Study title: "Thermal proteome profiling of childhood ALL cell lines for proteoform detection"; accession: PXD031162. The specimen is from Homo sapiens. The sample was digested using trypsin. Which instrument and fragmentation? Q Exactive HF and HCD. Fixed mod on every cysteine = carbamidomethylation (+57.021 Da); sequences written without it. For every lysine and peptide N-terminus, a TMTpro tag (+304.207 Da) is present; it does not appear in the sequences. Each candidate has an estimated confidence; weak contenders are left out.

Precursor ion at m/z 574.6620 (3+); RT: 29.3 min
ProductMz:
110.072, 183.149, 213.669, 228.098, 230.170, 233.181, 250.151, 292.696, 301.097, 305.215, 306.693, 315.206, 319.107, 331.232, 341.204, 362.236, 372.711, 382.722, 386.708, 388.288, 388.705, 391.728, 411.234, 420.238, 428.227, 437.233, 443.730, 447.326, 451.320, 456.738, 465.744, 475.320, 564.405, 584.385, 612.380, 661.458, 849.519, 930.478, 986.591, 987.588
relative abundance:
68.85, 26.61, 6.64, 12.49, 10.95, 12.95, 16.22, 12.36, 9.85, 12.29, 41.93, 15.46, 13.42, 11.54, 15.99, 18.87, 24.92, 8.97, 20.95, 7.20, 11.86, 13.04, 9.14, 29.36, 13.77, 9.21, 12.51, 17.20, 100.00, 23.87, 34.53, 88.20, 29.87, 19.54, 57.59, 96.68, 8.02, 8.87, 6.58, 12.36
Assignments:
y1 +K	451.320
y2 +I	564.405
y3 +P	661.458
y3^2+	331.232
y5 +GM	849.519
b1 +G	362.236
b2 +L	475.320
b3 +H	612.380
b3^2+	306.693
b4^2+ +C	386.708
b5^2+ +T	437.233
b6 +G	930.478
b6^2+	465.744
b5-H2O^2+	428.227
b6-H2O^2+	456.738
a2	447.326
a3	584.385
int CTG-H2O	301.097
int CTG	319.107
imm(H)	110.072
tag ion	305.215
Call: GLHCTGMPIK, probability 99%
Calculated mass: 1720.9614 Da
Mass error: +1.6 ppm
Explained intensity: 73%
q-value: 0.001
Protein: Leucine--tRNA ligase, cytoplasmic (LARS1, Q9P2J5)
Residues: 89-98
Organism: Homo sapiens
Neutral mass: 1720.964 Da
Residues the ladder does not order: none